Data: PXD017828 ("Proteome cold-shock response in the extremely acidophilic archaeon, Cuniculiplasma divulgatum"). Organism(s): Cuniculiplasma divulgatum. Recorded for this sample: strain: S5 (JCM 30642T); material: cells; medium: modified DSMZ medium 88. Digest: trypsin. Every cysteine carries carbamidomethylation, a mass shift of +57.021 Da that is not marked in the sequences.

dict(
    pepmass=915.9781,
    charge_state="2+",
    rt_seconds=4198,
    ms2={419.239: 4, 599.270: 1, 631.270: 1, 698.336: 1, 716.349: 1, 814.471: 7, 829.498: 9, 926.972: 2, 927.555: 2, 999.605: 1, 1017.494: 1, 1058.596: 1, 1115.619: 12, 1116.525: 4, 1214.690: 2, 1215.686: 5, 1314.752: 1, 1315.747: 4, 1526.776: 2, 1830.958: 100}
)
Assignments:
599.270  b6-H2O
698.336  b7-H2O
716.349  b7
814.471  y8
927.555  y9
1017.494  b10
1058.596  y10
1115.619  y11
1214.690  y12
1315.747  y13
1830.958  prec
Possible sequences:
1. EASDLTVGMIPELSLAGK (very likely)
Modifications: none
Formula: C79H135N19O28S
Precursor neutral mass: 1829.942 Da
Order taken from the database: E1-L5, P11-K18